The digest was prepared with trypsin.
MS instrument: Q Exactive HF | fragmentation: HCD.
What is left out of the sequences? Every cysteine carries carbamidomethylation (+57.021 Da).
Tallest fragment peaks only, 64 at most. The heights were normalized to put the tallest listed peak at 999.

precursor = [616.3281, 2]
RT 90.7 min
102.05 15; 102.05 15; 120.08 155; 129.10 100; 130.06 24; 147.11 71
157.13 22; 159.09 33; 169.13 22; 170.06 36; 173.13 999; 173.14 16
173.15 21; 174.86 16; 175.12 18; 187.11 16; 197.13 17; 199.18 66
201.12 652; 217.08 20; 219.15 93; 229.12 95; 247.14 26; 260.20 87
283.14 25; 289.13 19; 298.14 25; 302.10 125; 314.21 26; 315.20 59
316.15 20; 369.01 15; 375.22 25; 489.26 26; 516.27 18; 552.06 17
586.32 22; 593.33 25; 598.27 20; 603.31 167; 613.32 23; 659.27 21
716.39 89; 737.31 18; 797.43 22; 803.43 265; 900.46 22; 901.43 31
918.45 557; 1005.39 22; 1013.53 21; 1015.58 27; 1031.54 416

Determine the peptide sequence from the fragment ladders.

Since the precursor at m/z 616.3281 has charge 2+, its neutral mass is 1230.642 Da.

The y series is read from the C-terminus and starts from water plus a proton (19.018):
y1 147.11: +128.09 = K
y2 260.20: +113.09 = L/I
y3 375.22: +115.02 = D
y4 489.26: +114.04 = N
y5 603.31: +114.05 = N
y6 716.39: +113.08 = L/I
y7 803.43: +87.04 = S
y8 918.45: +115.02 = D
y9 1031.54: +113.09 = L/I
Remaining mass between the last y ion and MH+: 200.11 = a gap that could be L/I + S, or T + V

Starting from a proton (1.007), the b series reads from the N-terminus:
b2 201.12: +200.11 = a gap that could be L/I + S, or T + V
b3 314.21: +113.09 = L/I
b5 516.27: +202.06 = a gap that could be A + M, or D + S

Reading, N- to C-terminus: <200.11>LDSLNNDLK (unresolved stretches are given as masses). Each L may be isoleucine.

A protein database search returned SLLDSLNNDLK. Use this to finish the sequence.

200.11 = SL (calculated 200.116)
Calculated mass 1230.646 Da; observed 1230.642 Da.

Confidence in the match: almost certain, 99%
Annotated peaks: 147.11 [y1], 260.20 [y2], 375.22 [y3], 489.26 [y4], 603.31 [y5], 716.39 [y6], 803.43 [y7], 918.45 [y8], 1031.54 [y9], 201.12 [b2], 314.21 [b3], 516.27 [b5], 129.10 [y1-H2O], 901.43 [y8-NH3], 1013.53 [y9-H2O], 173.13 [a2], 229.12 [int LD], 298.14 [int LDS-H2O], 316.15 [int LDS]